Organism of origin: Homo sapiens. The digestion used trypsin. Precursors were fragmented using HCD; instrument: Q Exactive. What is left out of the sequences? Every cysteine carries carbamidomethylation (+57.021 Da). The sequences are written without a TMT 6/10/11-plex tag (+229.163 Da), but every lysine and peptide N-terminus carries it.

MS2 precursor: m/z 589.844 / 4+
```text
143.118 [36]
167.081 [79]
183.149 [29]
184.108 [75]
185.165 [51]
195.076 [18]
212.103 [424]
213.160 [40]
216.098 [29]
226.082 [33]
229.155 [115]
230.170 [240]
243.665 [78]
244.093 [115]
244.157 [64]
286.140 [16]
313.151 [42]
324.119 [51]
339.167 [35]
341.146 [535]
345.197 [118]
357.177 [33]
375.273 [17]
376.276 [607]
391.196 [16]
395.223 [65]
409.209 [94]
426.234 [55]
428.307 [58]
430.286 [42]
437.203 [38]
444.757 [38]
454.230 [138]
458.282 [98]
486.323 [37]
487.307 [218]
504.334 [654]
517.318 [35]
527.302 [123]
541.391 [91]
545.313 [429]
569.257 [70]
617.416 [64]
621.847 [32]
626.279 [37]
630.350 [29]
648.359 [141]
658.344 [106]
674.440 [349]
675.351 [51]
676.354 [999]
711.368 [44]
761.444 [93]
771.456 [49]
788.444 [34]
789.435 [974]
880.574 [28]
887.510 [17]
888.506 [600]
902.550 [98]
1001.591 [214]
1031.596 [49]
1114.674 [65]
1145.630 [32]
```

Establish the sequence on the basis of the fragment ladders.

In neutral form, the 4+ precursor at m/z 589.844 has a mass of 2355.347 Da.

With water plus a proton (19.018) as the starting point, the y ladder from the C-terminus reads:
y1 376.276: +357.258 = K(+229.16)
y2 504.334: +128.058 = Q
y3 617.416: +113.082 = L/I
y4 674.440: +57.024 = G
y6 902.550: +228.110 = a gap consistent with D + L/I, or E + V, or M + P
y7 1031.596: +129.046 = E
y8 1145.630: +114.034 = N
Last y ion to MH+: 1210.72 = an unresolved gap

From the N-terminus, the b series, with one proton (1.007) as its origin:
b1 345.197: +344.190 = D with the terminal +229.16
b2 458.282: +113.085 = L/I
b3 545.313: +87.031 = S
b4 676.354: +131.041 = M
b5 789.435: +113.081 = L/I
b6 888.506: +99.071 = V
b7 1001.591: +113.085 = L/I
b8 1114.674: +113.083 = L/I

From b 1114.674, y 1145.630 and the neutral mass: 97.06 = P

Together the steps give DLSMLVLLPNE<228.110>GLQK, with each open stretch written as its mass. Leu and Ile weigh the same, so both are written L.

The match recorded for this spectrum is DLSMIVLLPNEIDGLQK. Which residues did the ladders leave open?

ID accounts for the 228.110 gap (calc. 228.111).
Total: 2355.349 Da calculated, 2355.347 Da from the precursor.

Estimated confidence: 99%
Matched peaks: 376.276 is y1, 504.334 is y2, 617.416 is y3, 674.440 is y4, 902.550 is y6, 1031.596 is y7, 1145.630 is y8, 621.847 is y9²⁺, 345.197 is b1, 458.282 is b2, 545.313 is b3, 676.354 is b4, 789.435 is b5, 888.506 is b6, 1001.591 is b7, 1114.674 is b8, 486.323 is y2-H2O, 487.307 is y2-NH3, 244.157 is y2-NH3²⁺, 771.456 is y5-H2O, 527.302 is b3-H2O, 658.344 is b4-H2O, 430.286 is a2, 517.318 is a3, 648.359 is a4, 761.444 is a5, 184.108 is internal-PN-CO, 185.165 is internal-IV-CO, 212.103 is internal-PN, 213.160 is internal-IV, 216.098 is internal-NE-CO, 226.082 is internal-NE-H2O, 244.093 is internal-NE, 286.140 is internal-IDG, 339.167 is internal-NEI-H2O, 341.146 is internal-PNE, 357.177 is internal-NEI, 454.230 is internal-LPNE, 569.257 is internal-PNEID, 626.279 is internal-PNEIDG, 230.170 is cleaved tag